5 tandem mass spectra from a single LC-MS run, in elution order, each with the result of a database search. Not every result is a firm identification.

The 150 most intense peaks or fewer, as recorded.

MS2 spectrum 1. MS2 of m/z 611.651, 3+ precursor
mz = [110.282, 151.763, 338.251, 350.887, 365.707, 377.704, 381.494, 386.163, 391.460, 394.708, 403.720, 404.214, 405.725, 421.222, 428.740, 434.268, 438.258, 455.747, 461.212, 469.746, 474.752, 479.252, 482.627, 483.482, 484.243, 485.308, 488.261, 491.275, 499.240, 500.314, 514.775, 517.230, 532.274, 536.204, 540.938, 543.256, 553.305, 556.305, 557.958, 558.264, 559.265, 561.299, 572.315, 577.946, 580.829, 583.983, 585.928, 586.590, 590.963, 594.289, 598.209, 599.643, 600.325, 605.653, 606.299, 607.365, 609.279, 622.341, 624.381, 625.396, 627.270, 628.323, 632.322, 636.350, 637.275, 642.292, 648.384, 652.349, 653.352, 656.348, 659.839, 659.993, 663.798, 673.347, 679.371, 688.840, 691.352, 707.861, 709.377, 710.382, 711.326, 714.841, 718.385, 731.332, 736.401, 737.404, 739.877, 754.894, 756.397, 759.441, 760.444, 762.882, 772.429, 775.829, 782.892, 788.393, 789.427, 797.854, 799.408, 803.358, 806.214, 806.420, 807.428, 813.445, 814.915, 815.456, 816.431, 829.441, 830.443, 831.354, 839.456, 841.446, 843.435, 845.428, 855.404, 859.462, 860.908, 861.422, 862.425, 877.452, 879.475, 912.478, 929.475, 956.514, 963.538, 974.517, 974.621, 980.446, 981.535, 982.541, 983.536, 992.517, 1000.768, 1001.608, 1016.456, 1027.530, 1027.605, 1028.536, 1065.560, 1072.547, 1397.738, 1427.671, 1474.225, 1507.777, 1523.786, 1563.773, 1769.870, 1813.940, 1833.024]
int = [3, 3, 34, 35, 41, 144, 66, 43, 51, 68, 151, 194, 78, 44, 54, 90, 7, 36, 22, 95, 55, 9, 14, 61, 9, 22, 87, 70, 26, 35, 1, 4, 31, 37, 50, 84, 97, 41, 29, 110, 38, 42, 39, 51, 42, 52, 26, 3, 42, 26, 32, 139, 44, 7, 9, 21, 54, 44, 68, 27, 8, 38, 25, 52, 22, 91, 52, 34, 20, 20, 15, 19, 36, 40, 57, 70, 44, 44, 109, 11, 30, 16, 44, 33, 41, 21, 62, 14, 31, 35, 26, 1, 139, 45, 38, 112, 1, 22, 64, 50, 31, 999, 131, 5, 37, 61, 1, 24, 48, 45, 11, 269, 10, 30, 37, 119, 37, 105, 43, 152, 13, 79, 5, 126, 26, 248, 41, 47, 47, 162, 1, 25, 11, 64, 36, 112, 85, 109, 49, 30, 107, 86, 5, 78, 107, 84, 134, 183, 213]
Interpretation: KKEVDATSPAPSTSSTVK
Probability correct: 90%
Other possibilities: none in contention
Formula: C77H133N21O30 | Species: Homo sapiens
Fragment ions: 434.268 (y4), 622.341 (y6), 709.377 (y7), 806.420 (y8), 403.720 (y8(2+)), 877.452 (y9), 974.517 (y10), 485.308 (b4), 600.325 (b5), 772.429 (b7), 859.462 (b8), 956.514 (b9), 1027.530 (b10), 691.352 (y7-H2O), 394.708 (y8-H2O(2+)), 479.252 (y10-NH3(2+)), 377.704 (b7-H2O(2+)), 841.446 (b8-H2O), 421.222 (b8-H2O(2+)), 469.746 (b9-H2O(2+)), 605.653 (parent-H2O(3+)), 710.382 (y7 isotope), 807.428 (y8 isotope), 1028.536 (b10 isotope)

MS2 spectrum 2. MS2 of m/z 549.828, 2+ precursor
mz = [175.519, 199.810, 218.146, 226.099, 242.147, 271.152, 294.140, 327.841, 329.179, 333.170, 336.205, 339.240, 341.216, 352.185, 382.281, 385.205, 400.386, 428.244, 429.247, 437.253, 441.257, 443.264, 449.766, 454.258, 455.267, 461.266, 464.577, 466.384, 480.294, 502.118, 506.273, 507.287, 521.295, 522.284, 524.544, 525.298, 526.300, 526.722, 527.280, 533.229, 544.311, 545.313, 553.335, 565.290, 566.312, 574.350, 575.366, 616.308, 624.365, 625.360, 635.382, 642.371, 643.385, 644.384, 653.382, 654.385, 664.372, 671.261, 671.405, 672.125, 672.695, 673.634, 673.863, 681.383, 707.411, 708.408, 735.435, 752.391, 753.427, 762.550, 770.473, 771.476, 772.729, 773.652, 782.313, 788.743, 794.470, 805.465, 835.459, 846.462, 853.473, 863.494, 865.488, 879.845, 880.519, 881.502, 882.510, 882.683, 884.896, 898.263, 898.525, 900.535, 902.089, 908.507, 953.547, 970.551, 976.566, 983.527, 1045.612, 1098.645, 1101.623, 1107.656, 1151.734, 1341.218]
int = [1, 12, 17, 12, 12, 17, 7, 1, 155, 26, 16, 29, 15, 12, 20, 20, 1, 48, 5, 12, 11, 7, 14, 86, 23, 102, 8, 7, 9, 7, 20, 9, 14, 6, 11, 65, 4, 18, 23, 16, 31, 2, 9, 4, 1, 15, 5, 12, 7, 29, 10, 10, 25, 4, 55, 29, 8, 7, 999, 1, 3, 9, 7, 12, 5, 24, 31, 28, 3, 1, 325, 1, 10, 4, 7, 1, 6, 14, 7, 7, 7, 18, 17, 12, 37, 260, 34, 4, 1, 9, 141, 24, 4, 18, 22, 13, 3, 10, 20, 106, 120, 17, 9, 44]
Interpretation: no reliable match

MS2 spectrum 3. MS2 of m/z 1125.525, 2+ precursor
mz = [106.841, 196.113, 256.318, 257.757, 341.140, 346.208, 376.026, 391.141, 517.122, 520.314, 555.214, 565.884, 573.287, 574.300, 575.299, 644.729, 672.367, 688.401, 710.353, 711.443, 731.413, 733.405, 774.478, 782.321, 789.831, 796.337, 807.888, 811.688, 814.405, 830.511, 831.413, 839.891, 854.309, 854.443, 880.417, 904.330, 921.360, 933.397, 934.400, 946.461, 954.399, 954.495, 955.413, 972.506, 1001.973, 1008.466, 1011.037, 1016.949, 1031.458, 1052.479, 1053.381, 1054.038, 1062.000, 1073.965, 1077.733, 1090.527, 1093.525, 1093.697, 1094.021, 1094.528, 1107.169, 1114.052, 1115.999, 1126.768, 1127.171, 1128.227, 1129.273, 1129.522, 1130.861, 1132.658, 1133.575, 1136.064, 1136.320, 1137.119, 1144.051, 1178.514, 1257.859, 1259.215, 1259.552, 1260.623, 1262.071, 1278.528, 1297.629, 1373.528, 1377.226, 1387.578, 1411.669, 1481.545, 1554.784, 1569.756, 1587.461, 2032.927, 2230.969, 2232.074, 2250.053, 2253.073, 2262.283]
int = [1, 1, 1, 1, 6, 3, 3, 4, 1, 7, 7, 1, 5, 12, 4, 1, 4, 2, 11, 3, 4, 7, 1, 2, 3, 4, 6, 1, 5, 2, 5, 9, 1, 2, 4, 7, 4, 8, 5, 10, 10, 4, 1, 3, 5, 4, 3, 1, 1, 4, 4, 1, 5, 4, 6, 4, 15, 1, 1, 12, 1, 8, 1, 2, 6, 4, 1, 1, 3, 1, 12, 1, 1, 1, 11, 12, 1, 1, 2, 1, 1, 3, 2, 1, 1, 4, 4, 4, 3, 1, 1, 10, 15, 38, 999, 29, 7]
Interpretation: GATELTHEDYM(+15.99)EGILEVQAK
Probability correct: 60%
Other possibilities: none in contention
Fragment ions: 346.208 (y3), 1133.575 (y10), 1411.669 (y12), 946.461 (y16(2+)), 573.287 (b6), 710.353 (b7), 954.399 (b9), 782.321 (b14(2+)), 2032.927 (b18), 1016.949 (b18(2+)), 1052.479 (b19(2+)), 1001.973 (y17-H2O(2+)), 341.140 (b4-H2O), 1008.466 (b18-NH3(2+)), 2250.053 (parent)

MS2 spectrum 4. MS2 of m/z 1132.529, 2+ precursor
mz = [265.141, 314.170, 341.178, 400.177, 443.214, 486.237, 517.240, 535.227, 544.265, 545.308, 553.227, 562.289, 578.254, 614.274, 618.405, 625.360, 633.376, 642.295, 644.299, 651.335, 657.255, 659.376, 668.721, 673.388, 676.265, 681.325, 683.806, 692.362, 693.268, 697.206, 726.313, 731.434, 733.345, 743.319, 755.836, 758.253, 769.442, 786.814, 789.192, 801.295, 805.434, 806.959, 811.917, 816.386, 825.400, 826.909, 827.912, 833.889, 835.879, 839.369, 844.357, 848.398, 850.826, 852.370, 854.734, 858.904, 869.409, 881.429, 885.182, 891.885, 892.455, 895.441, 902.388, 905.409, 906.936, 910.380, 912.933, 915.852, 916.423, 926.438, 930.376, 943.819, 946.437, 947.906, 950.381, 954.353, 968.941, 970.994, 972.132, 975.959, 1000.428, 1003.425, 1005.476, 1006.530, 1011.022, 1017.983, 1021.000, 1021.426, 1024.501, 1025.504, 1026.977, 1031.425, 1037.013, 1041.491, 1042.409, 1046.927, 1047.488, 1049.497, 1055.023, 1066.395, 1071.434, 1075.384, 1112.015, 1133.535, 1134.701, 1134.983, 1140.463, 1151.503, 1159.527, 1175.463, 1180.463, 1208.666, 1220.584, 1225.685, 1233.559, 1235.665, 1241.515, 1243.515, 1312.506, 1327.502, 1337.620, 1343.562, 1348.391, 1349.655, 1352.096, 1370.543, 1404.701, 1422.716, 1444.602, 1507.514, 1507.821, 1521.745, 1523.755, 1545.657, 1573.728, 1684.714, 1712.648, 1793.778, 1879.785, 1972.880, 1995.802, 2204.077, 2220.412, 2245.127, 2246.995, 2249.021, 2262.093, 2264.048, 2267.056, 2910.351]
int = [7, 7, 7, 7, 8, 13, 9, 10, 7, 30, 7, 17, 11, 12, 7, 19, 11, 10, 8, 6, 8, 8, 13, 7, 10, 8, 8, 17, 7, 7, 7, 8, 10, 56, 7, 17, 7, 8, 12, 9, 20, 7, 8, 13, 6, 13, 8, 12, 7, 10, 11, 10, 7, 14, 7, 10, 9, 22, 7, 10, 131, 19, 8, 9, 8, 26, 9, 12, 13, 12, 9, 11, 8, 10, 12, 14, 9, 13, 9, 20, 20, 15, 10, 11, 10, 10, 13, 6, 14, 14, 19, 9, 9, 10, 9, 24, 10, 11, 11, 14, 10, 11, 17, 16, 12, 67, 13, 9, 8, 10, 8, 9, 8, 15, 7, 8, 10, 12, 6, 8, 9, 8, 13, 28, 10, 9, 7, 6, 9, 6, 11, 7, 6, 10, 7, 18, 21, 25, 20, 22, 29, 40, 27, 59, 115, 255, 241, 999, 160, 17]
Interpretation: DVVENGETADQTLSLM(+15.99)EQLR
Probability correct: 90%
Other possibilities: none in contention
Formula: C92H154N26O38S | Species: Homo sapiens
Fragment ions: 545.308 (y4), 805.434 (y6), 892.455 (y7), 1349.655 (y11), 1521.745 (y13), 975.959 (y17(2+)), 1025.504 (y18(2+)), 314.170 (b3), 443.214 (b4), 614.274 (b6), 743.319 (b7), 844.357 (b8), 1140.463 (b11-H2O), 1241.515 (b12-H2O)

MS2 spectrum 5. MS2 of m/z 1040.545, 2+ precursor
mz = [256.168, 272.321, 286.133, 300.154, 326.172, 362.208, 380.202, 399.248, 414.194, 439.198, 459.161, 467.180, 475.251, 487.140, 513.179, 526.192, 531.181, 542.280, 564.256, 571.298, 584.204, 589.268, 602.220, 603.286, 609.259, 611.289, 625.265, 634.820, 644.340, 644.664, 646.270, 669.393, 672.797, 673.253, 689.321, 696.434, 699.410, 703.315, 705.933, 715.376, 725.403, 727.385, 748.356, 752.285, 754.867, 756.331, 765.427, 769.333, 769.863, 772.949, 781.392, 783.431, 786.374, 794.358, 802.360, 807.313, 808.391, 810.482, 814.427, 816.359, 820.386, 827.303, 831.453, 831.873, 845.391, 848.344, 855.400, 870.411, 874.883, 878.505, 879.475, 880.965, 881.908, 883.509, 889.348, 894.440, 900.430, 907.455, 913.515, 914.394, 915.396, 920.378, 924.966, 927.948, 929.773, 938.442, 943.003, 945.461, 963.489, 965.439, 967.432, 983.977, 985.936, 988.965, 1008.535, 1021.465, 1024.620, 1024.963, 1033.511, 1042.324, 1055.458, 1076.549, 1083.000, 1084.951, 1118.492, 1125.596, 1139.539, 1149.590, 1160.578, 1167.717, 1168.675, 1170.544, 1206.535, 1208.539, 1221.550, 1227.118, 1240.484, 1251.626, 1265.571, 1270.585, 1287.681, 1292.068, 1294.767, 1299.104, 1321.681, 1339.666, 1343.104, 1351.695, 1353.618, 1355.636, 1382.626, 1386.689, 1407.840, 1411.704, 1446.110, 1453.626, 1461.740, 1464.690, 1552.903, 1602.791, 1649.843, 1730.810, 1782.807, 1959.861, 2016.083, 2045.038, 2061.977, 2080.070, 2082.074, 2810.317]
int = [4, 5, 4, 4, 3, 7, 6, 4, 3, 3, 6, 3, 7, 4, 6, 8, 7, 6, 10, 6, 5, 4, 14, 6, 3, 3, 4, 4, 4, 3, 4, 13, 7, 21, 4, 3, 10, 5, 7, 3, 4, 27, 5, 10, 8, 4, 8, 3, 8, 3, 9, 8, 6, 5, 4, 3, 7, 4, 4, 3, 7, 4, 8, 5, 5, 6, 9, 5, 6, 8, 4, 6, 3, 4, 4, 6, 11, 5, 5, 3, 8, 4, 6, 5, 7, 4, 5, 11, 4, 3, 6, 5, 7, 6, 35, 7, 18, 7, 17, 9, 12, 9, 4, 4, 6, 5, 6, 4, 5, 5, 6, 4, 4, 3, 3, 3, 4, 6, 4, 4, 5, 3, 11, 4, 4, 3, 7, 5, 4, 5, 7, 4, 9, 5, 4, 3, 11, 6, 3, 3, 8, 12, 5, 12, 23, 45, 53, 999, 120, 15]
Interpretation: (-17.03)-QGNM(+15.99)TAALQAALKNPPINTK
Probability correct: 90%
Other possibilities: none in contention
Formula: C89H150N26O29S | Species: Homo sapiens
Fragment ions: 362.208 (y3), 669.393 (y6), 783.431 (y7), 1024.620 (y9), 1294.767 (y12), 1407.840 (y13), 531.181 (b5), 602.220 (b6), 673.253 (b7), 914.394 (b9), 1411.704 (b14), 754.867 (b15(2+)), 765.427 (y7-H2O), 513.179 (b5-H2O), 584.204 (b6-H2O), 609.259 (b7-CH4SO), 769.333 (b8-NH3), 967.432 (b10-H2O)

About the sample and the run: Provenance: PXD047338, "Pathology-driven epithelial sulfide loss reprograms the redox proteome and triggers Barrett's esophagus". The origin of the sample is Homo sapiens. Sample conditions: material: esophageal biopsy. Cleaved with trypsin. MS used: timsTOF Pro 2.